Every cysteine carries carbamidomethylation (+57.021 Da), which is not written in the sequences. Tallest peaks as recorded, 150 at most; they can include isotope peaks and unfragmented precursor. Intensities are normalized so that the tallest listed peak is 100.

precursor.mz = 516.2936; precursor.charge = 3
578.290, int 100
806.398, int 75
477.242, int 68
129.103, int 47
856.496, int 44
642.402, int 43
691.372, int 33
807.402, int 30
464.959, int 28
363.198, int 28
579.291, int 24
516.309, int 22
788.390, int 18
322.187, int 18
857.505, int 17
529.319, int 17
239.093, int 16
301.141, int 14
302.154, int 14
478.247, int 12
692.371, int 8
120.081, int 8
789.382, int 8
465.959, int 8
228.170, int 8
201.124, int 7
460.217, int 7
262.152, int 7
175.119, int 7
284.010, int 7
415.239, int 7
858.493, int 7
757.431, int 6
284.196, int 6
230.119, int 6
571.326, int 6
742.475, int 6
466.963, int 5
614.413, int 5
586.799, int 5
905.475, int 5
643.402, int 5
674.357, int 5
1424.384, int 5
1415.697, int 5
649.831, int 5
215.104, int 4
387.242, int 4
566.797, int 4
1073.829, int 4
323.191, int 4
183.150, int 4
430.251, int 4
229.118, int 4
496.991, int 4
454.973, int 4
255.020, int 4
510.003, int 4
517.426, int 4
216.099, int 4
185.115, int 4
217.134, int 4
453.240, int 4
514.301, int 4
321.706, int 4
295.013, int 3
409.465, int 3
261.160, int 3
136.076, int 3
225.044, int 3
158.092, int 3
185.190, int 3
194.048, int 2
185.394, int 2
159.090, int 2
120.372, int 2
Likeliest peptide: VKMGLLVDLTNTSR
Reliability: 98%
Modified residues: none | Molecular formula: C66H119N19O21S | Calculated mass: 1545.8549 Da | Share of listed intensity explained: 68% | Bonds covered: 10 of 13 | Taxon: Homo sapiens | Neutral mass: 1545.859 Da | Residues the ladder does not order: V1-K2, M3-L5
Interpreted peaks: y1 = 175.119; y2 = 262.152; y3 = 363.198; y4 = 477.242; y5 = 578.290; y6 = 691.372; y7 = 806.398; y8 = 905.475; y8++ = 453.240; b2 = 228.170; b5 = 529.319; b6 = 642.402; b6++ = 321.706; b8 = 856.496; y1-NH3 = 158.092; y4-NH3 = 460.217; y4-H2O++ = 230.119; y6-NH3 = 674.357; y7-H2O = 788.390; y7-NH3 = 789.382; int(DL-CO) = 201.124; int(VD) = 215.104; int(TN) = 216.099; int(DL) = 229.118; int(GLL) = 284.196; int(MGL) = 302.154; int(MGLL) = 415.239; int(KMGL) = 430.251; y4 isotope = 478.247; y5 isotope = 579.291; b6 isotope = 643.402; y6 isotope = 692.371; y7 isotope = 807.402; b8 isotope = 857.505

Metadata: The biological source of the sample is Homo sapiens. Proteins were cut into peptides with trypsin. The peptide ions were fragmented by HCD.